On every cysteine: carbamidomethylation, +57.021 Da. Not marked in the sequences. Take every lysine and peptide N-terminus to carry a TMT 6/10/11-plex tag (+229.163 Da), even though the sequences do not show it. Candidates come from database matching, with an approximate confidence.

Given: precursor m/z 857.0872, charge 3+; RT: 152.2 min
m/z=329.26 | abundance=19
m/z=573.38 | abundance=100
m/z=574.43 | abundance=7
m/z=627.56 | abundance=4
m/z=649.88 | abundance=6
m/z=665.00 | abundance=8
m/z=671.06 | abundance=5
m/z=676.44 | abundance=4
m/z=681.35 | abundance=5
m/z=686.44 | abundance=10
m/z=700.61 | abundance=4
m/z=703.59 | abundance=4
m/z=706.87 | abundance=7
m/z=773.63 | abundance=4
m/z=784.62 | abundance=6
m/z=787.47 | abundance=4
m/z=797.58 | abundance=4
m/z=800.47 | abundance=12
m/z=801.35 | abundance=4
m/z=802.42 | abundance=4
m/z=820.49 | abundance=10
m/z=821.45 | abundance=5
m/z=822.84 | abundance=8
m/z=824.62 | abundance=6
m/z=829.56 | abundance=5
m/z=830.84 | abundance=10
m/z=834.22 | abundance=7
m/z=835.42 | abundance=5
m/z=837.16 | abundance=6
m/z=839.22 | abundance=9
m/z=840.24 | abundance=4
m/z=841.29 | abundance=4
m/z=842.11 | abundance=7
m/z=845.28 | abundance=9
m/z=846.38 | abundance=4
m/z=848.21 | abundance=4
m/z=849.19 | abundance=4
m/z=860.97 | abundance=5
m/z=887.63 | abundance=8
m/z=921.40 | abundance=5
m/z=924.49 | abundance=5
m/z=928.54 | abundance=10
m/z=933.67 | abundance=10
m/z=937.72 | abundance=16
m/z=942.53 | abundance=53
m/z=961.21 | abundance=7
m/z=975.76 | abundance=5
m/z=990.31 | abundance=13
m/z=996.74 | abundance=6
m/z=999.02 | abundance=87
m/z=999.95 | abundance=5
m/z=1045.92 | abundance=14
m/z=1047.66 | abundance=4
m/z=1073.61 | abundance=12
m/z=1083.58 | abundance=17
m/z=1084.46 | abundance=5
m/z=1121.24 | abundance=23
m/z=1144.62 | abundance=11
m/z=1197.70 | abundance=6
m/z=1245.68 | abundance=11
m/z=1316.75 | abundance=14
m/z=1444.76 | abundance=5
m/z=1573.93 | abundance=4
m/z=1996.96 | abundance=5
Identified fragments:
573.38  y5
999.02  b16(2+)
942.53  b15(2+)
1121.24  b18(2+)
329.26  y3
1316.75  b11
990.31  b16-H2O(2+)
800.47  b5
1073.61  b8
1245.68  b10
1144.62  b9
933.67  b15-H2O(2+)
686.44  y6
887.63  b6
842.11  y15(2+)
574.43  y5 M+1
649.88  b11-H2O(2+)
860.97  b14(2+)
1996.96  b16
1444.76  b12
1047.66  b17(2+)
787.47  b13(2+)
801.35  b5 M+1
1573.93  b13
627.56  y10(2+)
Proposed peptide: ELNDVSGEATAQEM[Oxidation]YLPFPGR (secure, 99%)
Modified residues: oxidation on M14; Molecular formula: C109[13C]4H174N27[15N]O38S; Backbone bonds with an ion: 13 of 20; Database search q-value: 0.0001; Protein match: Protein TASOR 2 (TASOR2, Q5VWN6); Species: Homo sapiens; Measured neutral mass: 2568.240 Da; Order not shown by the fragments: E1-V5, G7-E8, P19-R21

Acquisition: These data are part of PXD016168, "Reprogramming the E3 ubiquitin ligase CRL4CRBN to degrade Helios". The specimen is from Homo sapiens. Experimental condition: run type: fraction series; strain: Jurkat; material: cells; health: T-cell acute lymphoblastic leukemia cell line; time: 4 hours; tmt channels: vehicle (DMSO) x3, ALV1 1 µM, ALV2 1 µM; fraction: 21. Protease used: trypsin. Peptides were fragmented with CID and the spectra were recorded on Orbitrap Fusion Lumos. The fragment scans are low resolution (about ±0.5 m/z).